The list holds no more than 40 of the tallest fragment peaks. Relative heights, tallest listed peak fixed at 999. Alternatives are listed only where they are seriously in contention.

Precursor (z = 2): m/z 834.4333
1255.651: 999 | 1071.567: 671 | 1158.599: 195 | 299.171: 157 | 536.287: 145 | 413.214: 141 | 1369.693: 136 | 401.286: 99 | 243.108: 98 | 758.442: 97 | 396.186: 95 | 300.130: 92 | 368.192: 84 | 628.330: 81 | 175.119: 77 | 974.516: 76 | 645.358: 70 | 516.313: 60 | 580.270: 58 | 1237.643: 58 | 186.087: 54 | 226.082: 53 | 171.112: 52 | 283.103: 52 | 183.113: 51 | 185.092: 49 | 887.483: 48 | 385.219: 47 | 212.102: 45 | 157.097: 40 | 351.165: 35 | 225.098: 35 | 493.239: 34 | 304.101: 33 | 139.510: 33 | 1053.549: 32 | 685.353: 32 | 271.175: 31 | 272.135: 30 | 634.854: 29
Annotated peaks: 157.097: internal PS-CO, 171.112: b2, 175.119: y1, 185.092: internal PS, 186.087: internal GQ, 212.102: internal NP, 243.108: internal QN, 271.175: a3, 299.171: b3, 300.130: internal GQN, 385.219: a4, 396.186: b4-NH3, 401.286: y3, 413.214: b4, 493.239: b5-NH3, 516.313: y4, 536.287: y9++, 580.270: b6-NH3, 628.330: y11++, 645.358: y5, 685.353: y12++, 758.442: y6, 887.483: y7, 974.516: y8, 1053.549: y9-H2O, 1071.567: y9, 1158.599: y10, 1237.643: y11-H2O, 1255.651: y11, 1369.693: y12
Suggested sequence: LGQNPSPSELEDLIR
Confidence: near certain, 99%
Modified residues: none
Calculated monoisotopic mass: 1666.8526 Da
Share of listed intensity explained: 90%
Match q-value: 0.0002
Precursor neutral mass: 1666.852 Da
Order not shown by the fragments: L1-G2

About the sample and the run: Biological source: Pocillopora acuta. The proteins underwent trypsin digestion. Fragmentation: HCD; instrument: Q Exactive HF.